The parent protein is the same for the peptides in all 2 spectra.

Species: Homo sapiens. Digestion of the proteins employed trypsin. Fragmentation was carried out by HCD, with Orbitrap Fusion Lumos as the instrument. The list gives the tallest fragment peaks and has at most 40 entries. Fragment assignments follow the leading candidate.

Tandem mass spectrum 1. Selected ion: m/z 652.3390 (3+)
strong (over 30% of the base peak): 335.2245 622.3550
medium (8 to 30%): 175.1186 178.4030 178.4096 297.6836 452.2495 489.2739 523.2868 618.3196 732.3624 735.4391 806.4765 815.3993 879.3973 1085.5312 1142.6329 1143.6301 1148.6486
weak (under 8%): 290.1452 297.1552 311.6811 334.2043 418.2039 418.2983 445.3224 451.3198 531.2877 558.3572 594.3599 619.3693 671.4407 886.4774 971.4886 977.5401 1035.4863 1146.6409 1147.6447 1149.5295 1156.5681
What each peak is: [(622.36, "b3"), (523.29, "b2"), (815.40, "y7-CH4SO"), (735.44, "b4"), (732.36, "y6"), (879.40, "y7"), (452.25, "b1"), (175.12, "y1"), (1085.53, "y10-CH4SO"), (618.32, "y5"), (806.48, "b5"), (971.49, "y9-CH4SO"), (418.20, "y3"), (531.29, "y4"), (671.44, "b4-CH4SO"), (558.36, "b3-CH4SO"), (977.54, "b7"), (290.15, "y2"), (1156.57, "y11-CH4SO"), (1035.49, "y9"), (1149.53, "y10"), (594.36, "a3")]
First choice: [TMTpro]-M[Oxidation]AVLANGVM[Oxidation]NSLQDR - almost certain, 99%

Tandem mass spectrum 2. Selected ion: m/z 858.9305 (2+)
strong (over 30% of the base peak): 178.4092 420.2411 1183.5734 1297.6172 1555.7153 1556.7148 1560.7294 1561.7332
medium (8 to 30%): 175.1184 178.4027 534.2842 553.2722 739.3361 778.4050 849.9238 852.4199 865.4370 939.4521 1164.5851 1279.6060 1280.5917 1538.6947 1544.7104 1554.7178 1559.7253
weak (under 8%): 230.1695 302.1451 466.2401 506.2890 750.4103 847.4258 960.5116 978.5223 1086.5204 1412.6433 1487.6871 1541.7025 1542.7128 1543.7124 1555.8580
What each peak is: [(1297.62, "y12"), (1183.57, "y11"), (420.24, "b1"), (553.27, "y5"), (534.28, "b2"), (849.92, "p-H2O^2"), (939.45, "y9"), (739.34, "y7"), (778.41, "b4"), (865.44, "b5"), (175.12, "y1"), (852.42, "y8"), (1280.59, "y12-NH3"), (1164.59, "b8"), (1279.61, "y12-H2O"), (506.29, "a2"), (1086.52, "y10"), (978.52, "b6"), (750.41, "a4"), (466.24, "y4"), (960.51, "b6-H2O"), (847.43, "b5-H2O"), (302.15, "y3-NH3")]
First choice: [TMTpro]-DNPFSLGESFGSR - almost certain, 99%

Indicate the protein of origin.
ADP-ribosylation factor GTPase-activating protein 2 (ARFGAP2, Q8N6H7).

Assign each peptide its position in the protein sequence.
DNPFSLGESFGSR (360-372), MAVLANGVMNSLQDR (503-517).

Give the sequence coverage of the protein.
covered=28; length=521 residues; coverage=5%